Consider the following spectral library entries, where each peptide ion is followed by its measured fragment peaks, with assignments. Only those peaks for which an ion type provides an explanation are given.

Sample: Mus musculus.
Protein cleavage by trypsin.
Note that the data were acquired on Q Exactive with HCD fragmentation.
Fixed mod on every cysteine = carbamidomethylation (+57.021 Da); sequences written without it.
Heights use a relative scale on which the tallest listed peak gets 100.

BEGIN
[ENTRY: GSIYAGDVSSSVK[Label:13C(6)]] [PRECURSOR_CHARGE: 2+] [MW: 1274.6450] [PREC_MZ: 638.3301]
136.075   52 [imm Y]
153.132   5 [y1]
187.107   12 [internal VS]
201.123   10 [internal SI]
207.112   18 [internal YA-CO]
230.150   9 [a3]
235.107   13 [internal YA]
240.133   77 [b3-H2O]
249.159   16 [internal IY-CO]
258.144   32 [b3]
277.154   9 [internal IY]
339.233   5 [y3]
426.267   5 [y4]
474.232   5 [b5-H2O]
513.298   23 [y5]
612.364   26 [y6]
727.388   11 [y7]
784.412   86 [y8]
855.446   100 [y9]
1018.510   72 [y10]
END
Confidence: 99%

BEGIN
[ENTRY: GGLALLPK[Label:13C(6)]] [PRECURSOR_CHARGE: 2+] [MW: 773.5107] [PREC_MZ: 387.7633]
70.066   14 [imm P]
86.097   100 [imm L/I]
228.135   10 [b3]
250.185   50 [y2]
299.170   4 [b4]
363.270   5 [y3]
476.354   5 [y4]
547.390   19 [y5]
END
Confidence: 98%